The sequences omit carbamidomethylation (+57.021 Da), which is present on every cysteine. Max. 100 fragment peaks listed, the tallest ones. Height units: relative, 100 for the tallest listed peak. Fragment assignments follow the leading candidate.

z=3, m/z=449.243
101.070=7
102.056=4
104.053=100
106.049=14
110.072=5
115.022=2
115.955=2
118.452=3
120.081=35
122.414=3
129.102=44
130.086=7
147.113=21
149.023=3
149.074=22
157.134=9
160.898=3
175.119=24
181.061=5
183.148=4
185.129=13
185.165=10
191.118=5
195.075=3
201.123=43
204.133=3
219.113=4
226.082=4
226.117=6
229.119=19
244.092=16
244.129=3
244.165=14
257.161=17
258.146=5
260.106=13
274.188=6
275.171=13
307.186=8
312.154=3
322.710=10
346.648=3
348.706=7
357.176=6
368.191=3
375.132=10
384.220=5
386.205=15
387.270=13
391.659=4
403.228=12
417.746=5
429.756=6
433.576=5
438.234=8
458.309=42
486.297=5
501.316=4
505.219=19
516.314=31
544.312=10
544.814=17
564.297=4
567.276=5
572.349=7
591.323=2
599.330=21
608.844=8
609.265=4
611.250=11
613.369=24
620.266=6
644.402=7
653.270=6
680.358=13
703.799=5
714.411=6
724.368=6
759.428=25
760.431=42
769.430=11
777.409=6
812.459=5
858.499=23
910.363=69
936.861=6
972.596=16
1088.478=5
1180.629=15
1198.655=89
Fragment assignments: {"104.053": "imm M", "129.102": "y1-H2O", "516.314": "y4", "759.428": "y6", "858.499": "y7", "599.330": "y10-NH3++", "147.113": "y1", "257.161": "y2-H2O", "386.205": "y3-NH3", "275.171": "y2", "260.106": "b2", "403.228": "y3", "322.710": "y5++", "375.132": "b3", "130.086": "y1-NH3", "101.070": "imm Q", "644.402": "y5", "429.756": "y7++", "357.176": "QDL internal", "258.146": "y2-NH3", "486.297": "y8++"}
Peptide candidates:
  MQDLVDKLQQK | firm
Modifications: none
Theoretical neutral mass: 1344.7071 Da
Share of listed intensity explained: 33%
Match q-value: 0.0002
Neutral mass: 1344.707 Da

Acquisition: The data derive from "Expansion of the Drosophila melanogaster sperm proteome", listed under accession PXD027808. The sample was taken from Drosophila melanogaster. Sample conditions: strain: w1118; material: sperm from seminal vesicles; time: 7 days old; medium: cornmeal medium. The peptides result from digestion with trypsin. Instrument: Q Exactive.